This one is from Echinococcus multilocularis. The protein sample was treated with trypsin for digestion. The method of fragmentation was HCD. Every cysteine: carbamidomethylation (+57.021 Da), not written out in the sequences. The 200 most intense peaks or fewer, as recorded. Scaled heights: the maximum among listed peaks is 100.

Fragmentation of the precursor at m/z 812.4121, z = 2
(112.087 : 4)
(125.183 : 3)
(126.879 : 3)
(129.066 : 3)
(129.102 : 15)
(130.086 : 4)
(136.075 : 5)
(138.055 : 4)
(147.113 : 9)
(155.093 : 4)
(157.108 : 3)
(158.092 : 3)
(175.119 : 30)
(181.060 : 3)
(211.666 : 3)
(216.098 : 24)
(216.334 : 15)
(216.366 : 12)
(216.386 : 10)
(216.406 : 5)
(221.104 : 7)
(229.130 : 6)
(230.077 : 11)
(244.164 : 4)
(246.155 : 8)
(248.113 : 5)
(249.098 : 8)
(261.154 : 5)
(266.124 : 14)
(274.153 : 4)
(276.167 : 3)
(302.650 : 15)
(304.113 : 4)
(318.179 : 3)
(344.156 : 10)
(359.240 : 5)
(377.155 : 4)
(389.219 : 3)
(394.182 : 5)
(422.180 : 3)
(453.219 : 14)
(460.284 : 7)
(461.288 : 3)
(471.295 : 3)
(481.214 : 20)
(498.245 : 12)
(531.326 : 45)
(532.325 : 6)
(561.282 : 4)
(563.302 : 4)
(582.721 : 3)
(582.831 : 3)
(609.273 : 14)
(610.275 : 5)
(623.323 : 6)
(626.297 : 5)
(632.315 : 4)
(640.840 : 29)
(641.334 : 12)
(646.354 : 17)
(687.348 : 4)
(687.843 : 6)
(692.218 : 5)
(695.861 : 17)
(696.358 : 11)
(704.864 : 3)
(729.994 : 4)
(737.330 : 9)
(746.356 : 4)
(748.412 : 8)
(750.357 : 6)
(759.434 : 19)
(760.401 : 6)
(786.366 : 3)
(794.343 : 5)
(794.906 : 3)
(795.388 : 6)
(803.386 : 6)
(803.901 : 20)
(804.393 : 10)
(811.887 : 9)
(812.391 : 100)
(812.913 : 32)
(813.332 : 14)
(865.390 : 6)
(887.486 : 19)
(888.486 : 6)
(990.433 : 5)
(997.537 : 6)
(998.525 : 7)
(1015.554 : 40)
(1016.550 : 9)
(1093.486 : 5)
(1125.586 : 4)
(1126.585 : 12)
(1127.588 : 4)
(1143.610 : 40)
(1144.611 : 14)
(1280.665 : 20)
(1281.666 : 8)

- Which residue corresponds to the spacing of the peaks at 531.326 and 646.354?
  The match is aspartate (D): gap 115.028, residue mass 115.027.

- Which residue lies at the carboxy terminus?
  Arginine, R.

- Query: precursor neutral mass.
  1622.810 Da, from (m/z − 1.00728) × 2.

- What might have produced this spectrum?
  SQQHQQQLDATLAR 0.99

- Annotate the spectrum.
  imm(R-NH3) = 112.087; y1-H2O = 157.108; y1-NH3 = 158.092; y1 = 175.119; b2 = 216.098; y2-NH3 = 229.130; y2 = 246.155; int(QH) = 266.124; b3 = 344.156; y3 = 359.240; int(QQH) = 394.182; a4 = 453.219; y4 = 460.284; y4 M+1 = 461.288; b4 = 481.214; y5 = 531.326; y5 M+1 = 532.325; y10-H2O^2 = 563.302; b5 = 609.273; b5 M+1 = 610.275; y11-NH3^2 = 632.315; y11^2 = 640.840; y6 = 646.354; y12-H2O^2 = 695.861; y12-H2O^2 M+1 = 696.358; y12^2 = 704.864; b6 = 737.330; y7 = 759.434; prec-NH3^2 = 803.901; b7 = 865.390; y8 = 887.486; y8 M+1 = 888.486; y9-H2O = 997.537; y9-NH3 = 998.525; y9 = 1015.554; y9 M+1 = 1016.550; b9 = 1093.486; y10-H2O = 1125.586; y10-NH3 = 1126.585; y10-NH3 M+1 = 1127.588; y10 = 1143.610; y10 M+1 = 1144.611; y11 = 1280.665; y11 M+1 = 1281.666

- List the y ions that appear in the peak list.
  y1, y2, y3, y4, y5, y6, y7, y8, y9, y10, y11 and y12.